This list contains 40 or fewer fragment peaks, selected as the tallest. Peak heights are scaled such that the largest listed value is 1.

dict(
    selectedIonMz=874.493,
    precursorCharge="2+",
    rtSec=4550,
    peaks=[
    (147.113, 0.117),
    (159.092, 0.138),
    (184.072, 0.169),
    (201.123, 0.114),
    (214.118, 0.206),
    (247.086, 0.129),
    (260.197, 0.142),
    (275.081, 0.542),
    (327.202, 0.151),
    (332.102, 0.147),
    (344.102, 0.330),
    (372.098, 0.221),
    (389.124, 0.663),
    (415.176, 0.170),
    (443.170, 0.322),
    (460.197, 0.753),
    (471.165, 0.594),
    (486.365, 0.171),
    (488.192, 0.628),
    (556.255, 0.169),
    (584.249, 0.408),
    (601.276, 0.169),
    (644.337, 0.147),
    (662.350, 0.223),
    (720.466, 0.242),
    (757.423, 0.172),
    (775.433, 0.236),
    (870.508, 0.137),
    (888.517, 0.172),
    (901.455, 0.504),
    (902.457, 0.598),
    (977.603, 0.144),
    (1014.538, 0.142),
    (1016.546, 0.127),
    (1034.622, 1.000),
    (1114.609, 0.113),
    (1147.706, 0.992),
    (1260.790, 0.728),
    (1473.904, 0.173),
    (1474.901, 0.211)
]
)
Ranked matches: {"(cam)-GC(cam)GGVIIGSAVSFLILK": 0.80}
Peak annotations: 147.113: y1, 214.118: internal GGV, 247.086: a2, 260.197: y2, 275.081: b2, 327.202: internal GGVI, 332.102: b3, 389.124: b4, 460.197: a5, 486.365: y4, 488.192: b5, 601.276: b6, 720.466: y6, 977.603: y9, 1034.622: y10, 1147.706: y11, 1260.790: y12, 1473.904: y15, 1474.901: y15 isotope

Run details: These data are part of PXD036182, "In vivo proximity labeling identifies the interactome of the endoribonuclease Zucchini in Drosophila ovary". Species: Drosophila melanogaster. Recorded for this sample: material: ovary; genotype: transgenic Zucchini-TurboID; treatment: bait: Zucchini-TurboID; extract: streptavidin-enriched biotinylated peptides. The proteins were cleaved with trypsin. Fragmentation: HCD; instrument: Orbitrap Eclipse.